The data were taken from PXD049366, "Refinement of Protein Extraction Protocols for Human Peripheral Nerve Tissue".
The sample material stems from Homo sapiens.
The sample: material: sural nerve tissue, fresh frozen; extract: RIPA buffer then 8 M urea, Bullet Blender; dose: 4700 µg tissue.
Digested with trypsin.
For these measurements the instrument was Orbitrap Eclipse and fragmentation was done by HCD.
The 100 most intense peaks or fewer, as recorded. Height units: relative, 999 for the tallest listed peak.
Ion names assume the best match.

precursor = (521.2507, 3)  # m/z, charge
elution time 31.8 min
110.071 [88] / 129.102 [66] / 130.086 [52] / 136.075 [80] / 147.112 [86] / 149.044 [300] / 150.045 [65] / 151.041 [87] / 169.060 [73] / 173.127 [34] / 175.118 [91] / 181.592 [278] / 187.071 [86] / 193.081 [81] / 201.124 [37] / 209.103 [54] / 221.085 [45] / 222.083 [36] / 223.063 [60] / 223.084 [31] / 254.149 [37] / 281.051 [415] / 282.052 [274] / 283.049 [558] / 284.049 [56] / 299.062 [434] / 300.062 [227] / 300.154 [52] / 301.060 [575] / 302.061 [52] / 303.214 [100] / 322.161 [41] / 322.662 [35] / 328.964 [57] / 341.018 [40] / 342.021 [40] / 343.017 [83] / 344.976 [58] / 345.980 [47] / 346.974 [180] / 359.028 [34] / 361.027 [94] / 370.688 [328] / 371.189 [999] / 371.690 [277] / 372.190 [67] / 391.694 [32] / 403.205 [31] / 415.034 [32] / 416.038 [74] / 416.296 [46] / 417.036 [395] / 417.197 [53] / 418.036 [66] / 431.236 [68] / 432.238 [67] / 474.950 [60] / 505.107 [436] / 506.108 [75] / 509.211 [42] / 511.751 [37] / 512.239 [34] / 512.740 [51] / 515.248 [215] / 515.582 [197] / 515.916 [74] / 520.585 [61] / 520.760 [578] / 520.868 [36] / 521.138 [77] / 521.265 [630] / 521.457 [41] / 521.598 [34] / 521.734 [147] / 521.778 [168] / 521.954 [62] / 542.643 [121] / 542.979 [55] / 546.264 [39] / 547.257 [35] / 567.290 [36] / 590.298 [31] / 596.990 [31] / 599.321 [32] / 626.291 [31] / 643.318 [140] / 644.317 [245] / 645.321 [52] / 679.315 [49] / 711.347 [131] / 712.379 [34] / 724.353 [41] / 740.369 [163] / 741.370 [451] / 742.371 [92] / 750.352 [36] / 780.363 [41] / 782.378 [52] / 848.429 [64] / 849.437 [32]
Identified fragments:
- 515.248: precursor-H2O^3
- 515.582: precursor-H2O^3 M+1
- 711.347: y6
- 303.214: y2
- 110.071: imm(H)
- 147.112: y1
- 515.916: precursor-H2O^3 M+2
- 129.102: y1-H2O
- 209.103: b2
- 417.197: b9-H2O^2
- 130.086: y1-NH3
- 782.378: y7
- 679.315: b7
- 416.296: y3
- 509.211: b5
- 780.363: b8
- 567.290: y4
- 391.694: y7^2
Ranked matches: {"AHGQDLGTAGSC[Trioxidation]LRK": 0.40}